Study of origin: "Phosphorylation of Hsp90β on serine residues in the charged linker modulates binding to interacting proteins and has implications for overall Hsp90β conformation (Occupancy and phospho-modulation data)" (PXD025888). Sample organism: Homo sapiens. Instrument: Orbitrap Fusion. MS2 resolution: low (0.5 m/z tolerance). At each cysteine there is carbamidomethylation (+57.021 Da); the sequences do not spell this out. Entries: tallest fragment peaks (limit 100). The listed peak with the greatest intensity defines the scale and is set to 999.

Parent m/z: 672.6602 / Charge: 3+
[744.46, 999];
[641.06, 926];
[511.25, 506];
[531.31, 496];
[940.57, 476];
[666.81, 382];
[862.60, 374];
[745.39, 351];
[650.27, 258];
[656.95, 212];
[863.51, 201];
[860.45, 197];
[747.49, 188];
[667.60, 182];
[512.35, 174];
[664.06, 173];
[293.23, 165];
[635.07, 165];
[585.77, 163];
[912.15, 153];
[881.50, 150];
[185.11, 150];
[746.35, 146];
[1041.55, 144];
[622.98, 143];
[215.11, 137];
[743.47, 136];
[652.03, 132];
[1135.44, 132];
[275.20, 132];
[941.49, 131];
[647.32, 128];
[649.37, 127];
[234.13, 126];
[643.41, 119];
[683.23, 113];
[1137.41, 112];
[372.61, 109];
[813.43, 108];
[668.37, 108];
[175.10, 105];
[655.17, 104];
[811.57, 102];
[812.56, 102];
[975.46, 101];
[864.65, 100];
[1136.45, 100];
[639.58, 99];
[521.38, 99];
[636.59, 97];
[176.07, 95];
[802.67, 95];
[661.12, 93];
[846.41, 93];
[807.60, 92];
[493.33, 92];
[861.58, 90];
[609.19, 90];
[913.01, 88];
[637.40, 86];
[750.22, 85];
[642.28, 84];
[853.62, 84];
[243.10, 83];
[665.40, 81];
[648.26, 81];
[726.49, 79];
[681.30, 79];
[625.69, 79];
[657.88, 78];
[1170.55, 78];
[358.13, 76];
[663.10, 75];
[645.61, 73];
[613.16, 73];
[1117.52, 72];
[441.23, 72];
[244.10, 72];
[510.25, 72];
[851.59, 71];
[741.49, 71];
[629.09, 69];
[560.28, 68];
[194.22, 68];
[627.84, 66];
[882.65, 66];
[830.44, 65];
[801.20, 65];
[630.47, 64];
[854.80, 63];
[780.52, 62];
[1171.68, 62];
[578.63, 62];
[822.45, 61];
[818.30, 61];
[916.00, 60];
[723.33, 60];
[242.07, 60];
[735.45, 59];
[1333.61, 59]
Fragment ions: {"744.46": "y6", "511.25": "y4", "940.57": "y15++", "666.81": "precursor-H2O+++", "862.60": "y13++", "745.39": "y6 13C", "747.49": "y11++", "512.35": "y4 13C", "293.23": "b3", "585.77": "y9++", "912.15": "y14++", "881.50": "y7", "185.11": "y1", "1041.55": "y8", "1135.44": "b9", "275.20": "b3-H2O", "647.32": "y5", "683.23": "b6", "975.46": "b8", "1136.45": "b9 13C", "521.38": "y8++", "846.41": "b7", "665.40": "b6-H2O", "726.49": "y6-H2O", "1170.55": "y9", "1117.52": "b9-H2O", "441.23": "y7++", "194.22": "b2", "882.65": "y7 13C", "630.47": "y5-NH3", "1171.68": "y9 13C", "1333.61": "y10"}
ID: K[Label:13C(6)15N(2)]GVTECYECHPK[Label:13C(6)15N(2)]PTQR[Label:13C(6)15N(4)]
Certainty: 0.99
Other possibilities: n/a
Chemical formula: C65[13C]18H132N18[15N]8O27S2; Calculated monoisotopic mass: 2014.9563 Da; Precursor error: +1.2 ppm; Bond coverage: 12 of 15; Protein match: SUMO-activating enzyme subunit 2 (UBA2, Q9UBT2); Protein positions: 153-168; Observed mass: 2014.959 Da